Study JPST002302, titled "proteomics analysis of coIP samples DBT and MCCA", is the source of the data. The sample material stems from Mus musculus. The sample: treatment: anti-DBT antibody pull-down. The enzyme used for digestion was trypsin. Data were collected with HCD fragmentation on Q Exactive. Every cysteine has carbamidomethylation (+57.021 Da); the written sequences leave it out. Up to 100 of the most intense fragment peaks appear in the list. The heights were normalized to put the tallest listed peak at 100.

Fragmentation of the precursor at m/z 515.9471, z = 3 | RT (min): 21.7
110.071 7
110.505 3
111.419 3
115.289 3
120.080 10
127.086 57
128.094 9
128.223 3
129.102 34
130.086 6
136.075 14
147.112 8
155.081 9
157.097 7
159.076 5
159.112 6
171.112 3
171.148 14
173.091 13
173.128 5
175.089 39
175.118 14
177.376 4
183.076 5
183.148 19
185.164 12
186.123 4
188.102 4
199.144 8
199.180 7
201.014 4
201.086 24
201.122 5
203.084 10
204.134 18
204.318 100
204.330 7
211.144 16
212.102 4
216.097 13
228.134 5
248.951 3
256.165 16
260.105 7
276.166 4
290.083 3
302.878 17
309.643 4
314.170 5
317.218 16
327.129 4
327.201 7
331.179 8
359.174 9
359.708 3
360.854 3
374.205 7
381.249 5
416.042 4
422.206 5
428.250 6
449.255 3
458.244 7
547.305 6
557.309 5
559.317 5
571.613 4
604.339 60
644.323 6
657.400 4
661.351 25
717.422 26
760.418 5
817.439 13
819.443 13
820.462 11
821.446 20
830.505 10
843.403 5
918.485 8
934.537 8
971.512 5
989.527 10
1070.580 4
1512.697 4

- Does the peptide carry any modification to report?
  None to report.

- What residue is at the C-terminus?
  Lysine (K).

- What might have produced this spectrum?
  1. AMGVVVATGVNTEIGK [0.99]

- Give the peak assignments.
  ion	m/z
y1	147.112
y2	204.134
y3	317.218
y3++	159.112
y5	547.305
y6	661.351
y6++	331.179
y7	760.418
y8	817.439
y9	918.485
y10	989.527
b2	203.084
b3	260.105
b4	359.174
b5	458.244
b6	557.309
y1-H2O	129.102
y1-NH3	130.086
y2-H2O	186.123
y4-H2O	428.250
y6-NH3	644.323
y10-H2O	971.512
y11-H2O	1070.580
a2	175.089
internal-GVV	256.165

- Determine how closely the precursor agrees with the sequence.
  The calculated m/z is 515.9484, so the error is -2.4 ppm.

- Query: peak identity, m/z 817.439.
  m/z 817.439, ion y8, the last 8 residues (GVNTEIGK), charge 1+.